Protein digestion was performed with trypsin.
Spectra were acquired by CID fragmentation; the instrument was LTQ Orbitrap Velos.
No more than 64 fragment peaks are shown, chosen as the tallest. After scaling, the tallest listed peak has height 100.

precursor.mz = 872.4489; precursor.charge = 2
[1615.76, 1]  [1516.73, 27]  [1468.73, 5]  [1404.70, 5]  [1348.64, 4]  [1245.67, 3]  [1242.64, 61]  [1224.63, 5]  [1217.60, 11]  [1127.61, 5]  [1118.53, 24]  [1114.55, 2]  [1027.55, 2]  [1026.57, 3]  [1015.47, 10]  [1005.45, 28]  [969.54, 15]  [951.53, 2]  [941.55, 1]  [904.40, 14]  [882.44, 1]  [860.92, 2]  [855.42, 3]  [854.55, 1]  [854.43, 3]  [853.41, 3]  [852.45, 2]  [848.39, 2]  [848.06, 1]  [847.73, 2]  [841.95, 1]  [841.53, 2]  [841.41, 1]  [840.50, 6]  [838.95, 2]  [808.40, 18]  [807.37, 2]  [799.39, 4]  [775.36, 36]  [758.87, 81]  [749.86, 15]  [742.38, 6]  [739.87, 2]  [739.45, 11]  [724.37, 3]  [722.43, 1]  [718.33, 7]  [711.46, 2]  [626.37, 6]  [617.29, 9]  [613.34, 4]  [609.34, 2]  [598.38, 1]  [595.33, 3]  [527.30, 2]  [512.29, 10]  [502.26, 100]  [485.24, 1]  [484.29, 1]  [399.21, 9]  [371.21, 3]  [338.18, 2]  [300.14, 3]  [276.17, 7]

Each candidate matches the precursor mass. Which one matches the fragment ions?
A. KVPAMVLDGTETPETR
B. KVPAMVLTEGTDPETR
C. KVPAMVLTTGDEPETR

B, sequence KVPAMVLTEGTDPETR.

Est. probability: 0.99
Ion assignments: 276.17 -> y2, 502.26 -> y4, 617.29 -> y5, 718.33 -> y6, 775.36 -> y7, 904.40 -> y8, 1005.45 -> y9, 1118.53 -> y10, 1217.60 -> y11, 1348.64 -> y12, 1516.73 -> y14, 758.87 -> y14++, 808.40 -> y15++, 527.30 -> b5, 626.37 -> b6, 739.45 -> b7, 840.50 -> b8, 969.54 -> b9, 1026.57 -> b10, 1127.61 -> b11, 1242.64 -> b12, 1468.73 -> b14, 485.24 -> y4-NH3, 749.86 -> y14-H2O++, 799.39 -> y15-H2O++, 609.34 -> b6-NH3, 722.43 -> b7-NH3, 951.53 -> b9-H2O, 1224.63 -> b12-H2O, 598.38 -> a6, 711.46 -> a7, 941.55 -> a9, 300.14 -> PAM internal, 399.21 -> VPAM internal, 512.29 -> PAMVL internal, 613.34 -> PAMVLT internal